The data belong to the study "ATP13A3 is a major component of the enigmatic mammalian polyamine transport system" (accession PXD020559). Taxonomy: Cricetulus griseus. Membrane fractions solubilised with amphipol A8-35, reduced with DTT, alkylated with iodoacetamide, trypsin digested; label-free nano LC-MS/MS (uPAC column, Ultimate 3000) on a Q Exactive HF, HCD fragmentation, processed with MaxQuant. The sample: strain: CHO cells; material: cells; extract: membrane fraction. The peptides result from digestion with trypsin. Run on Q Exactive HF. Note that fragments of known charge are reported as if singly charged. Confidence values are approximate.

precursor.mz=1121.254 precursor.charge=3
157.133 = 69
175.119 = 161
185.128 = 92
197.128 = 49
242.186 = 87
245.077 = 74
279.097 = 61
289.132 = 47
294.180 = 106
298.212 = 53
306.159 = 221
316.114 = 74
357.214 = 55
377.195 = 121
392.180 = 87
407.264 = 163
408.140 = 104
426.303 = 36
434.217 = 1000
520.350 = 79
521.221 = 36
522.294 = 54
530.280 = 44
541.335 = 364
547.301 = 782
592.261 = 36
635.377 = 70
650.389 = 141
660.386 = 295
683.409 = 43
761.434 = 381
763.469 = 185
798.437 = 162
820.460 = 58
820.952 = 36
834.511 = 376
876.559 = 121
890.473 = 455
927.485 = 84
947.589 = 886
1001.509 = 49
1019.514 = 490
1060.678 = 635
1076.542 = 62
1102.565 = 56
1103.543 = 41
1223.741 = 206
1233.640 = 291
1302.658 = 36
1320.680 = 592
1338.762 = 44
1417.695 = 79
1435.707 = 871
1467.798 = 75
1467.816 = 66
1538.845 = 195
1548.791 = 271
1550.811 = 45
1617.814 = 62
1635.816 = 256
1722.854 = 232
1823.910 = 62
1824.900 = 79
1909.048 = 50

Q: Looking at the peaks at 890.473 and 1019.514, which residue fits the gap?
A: For a gap of 129.041, the match is glutamate (E), with residue mass 129.043.

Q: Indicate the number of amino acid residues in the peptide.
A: 31 residues long.

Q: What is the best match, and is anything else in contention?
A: AILKDPPVILYDEATSSLDSITEETILGAMR
Conf.: 99%

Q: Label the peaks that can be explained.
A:
* 175.119 = y1
* 306.159 = y2
* 377.195 = y3
* 434.217 = y4
* 547.301 = y5
* 660.386 = y6
* 761.434 = y7
* 890.473 = y8
* 1019.514 = y9
* 1233.640 = y11
* 1320.680 = y12
* 1435.707 = y13
* 1548.791 = y14
* 1635.816 = y15
* 1722.854 = y16
* 1823.910 = y17
* 185.128 = b2
* 298.212 = b3
* 426.303 = b4
* 541.335 = b5
* 834.511 = b8
* 947.589 = b9
* 1060.678 = b10
* 1223.741 = b11
* 1338.762 = b12
* 1467.816 = b13
* 1538.845 = b14
* 289.132 = y2-NH3
* 530.280 = y5-NH3
* 1001.509 = y9-H2O
* 1102.565 = y10-H2O
* 1103.543 = y10-NH3
* 1302.658 = y12-H2O
* 1417.695 = y13-H2O
* 1617.814 = y15-H2O
* 157.133 = a2
* 197.128 = int PV
* 242.186 = int LK
* 245.077 = int DE
* 279.097 = int YD
* 294.180 = int PPV
* 316.114 = int DEA
* 357.214 = int LKD
* 392.180 = int LYD
* 407.264 = int PPVI
* 408.140 = int YDE
* 520.350 = int PPVIL
* 521.221 = int LYDE
* 683.409 = int PPVILY
* 1824.900 = y17 iso1

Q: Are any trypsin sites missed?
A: The missed-cleavage count is 1, with no cut after K4.

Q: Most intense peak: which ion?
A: The peak at m/z 434.217 is assigned to y4, which represents the last 4 residues (GAMR), charge 1+.